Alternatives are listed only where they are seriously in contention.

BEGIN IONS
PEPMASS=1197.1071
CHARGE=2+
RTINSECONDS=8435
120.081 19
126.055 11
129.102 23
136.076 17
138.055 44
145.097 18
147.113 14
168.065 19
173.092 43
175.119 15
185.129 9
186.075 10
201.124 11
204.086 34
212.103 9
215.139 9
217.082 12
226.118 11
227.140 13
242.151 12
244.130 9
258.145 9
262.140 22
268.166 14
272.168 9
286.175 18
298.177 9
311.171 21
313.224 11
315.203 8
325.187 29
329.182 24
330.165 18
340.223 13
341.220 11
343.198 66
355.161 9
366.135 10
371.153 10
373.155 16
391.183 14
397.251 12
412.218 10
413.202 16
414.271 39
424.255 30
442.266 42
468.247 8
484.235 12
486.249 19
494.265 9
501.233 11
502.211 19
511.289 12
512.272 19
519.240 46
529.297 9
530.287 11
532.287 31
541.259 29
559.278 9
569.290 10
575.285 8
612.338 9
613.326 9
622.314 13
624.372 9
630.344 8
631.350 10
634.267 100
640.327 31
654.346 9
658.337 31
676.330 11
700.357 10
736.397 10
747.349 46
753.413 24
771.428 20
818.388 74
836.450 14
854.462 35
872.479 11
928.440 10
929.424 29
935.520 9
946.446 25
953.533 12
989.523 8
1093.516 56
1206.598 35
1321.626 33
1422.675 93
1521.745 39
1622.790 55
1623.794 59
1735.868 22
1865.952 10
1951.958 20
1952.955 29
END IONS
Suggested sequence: TALGVSELTVTDLFQAIDQEDK 0.99
Modified residues: none
Elemental formula: C104H169N25O39
Monoisotopic mass: 2392.2010 Da
Bond coverage: 20 of 21
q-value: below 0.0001
Precursor neutral mass: 2392.200 Da
Assigned peaks: imm F = 120.081 | y1-H2O = 129.102 | a2 = 145.097 | y1 = 147.113 | b2 = 173.092 | internal-AL = 185.129 | internal-TV = 201.124 | internal-LT = 215.139 | internal-SE = 217.082 | internal-ALG = 242.151 | y2-H2O = 244.130 | y2 = 262.140 | b3-H2O = 268.166 | b3 = 286.175 | a4 = 315.203 | b4-H2O = 325.187 | internal-SEL = 330.165 | internal-ALGV = 341.220 | b4 = 343.198 | y3 = 391.183 | a5 = 414.271 | b5-H2O = 424.255 | b5 = 442.266 | y4-H2O = 501.233 | y4-NH3 = 502.211 | b6-H2O = 511.289 | y4 = 519.240 | b6 = 529.297 | a7 = 630.344 | y5 = 634.267 | b7-H2O = 640.327 | b7 = 658.337 | y6 = 747.349 | b8-H2O = 753.413 | b8 = 771.428 | y7 = 818.388 | b9-H2O = 854.462 | b9 = 872.479 | y8-H2O = 928.440 | y8-NH3 = 929.424 | y8 = 946.446 | b10-H2O = 953.533 | y9 = 1093.516 | y10 = 1206.598 | y11 = 1321.626 | y12 = 1422.675 | y13 = 1521.745 | y14 = 1622.790 | y14 M+1 = 1623.794 | y15 = 1735.868 | y17 = 1951.958 | y17 M+1 = 1952.955

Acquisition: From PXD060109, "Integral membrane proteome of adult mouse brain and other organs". The material is from Mus musculus. Experimental condition: genotype: wild type; material: lung; extract: integral membrane fraction (carbonate-extracted); time: adult. Protease used: trypsin.